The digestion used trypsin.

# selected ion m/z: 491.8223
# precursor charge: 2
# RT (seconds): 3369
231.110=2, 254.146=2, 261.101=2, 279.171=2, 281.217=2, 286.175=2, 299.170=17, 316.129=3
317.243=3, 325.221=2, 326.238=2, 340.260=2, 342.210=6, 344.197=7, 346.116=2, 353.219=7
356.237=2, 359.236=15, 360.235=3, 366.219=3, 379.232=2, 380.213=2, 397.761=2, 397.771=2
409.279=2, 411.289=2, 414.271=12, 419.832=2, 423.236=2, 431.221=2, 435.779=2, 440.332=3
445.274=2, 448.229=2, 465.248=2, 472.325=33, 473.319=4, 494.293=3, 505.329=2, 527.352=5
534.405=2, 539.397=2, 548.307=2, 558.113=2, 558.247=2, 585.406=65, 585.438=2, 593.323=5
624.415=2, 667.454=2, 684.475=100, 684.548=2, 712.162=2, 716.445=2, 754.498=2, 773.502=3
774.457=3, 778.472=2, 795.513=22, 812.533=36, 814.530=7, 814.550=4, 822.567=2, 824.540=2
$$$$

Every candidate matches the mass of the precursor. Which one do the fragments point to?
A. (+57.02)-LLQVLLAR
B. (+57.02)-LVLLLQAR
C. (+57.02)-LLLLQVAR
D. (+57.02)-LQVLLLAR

D. Ion types: b and y; matched: 4 for A, 1 for B, 1 for C and 7 for D.

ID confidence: high
Ions assigned: 359.236 y3 | 472.325 y4 | 585.406 y5 | 684.475 y6 | 812.533 y7 | 299.170 b2 | 624.415 b5 | 342.210 y3-NH3 | 667.454 y6-NH3 | 795.513 y7-NH3 | 494.293 b4-NH3 | 340.260 LLL internal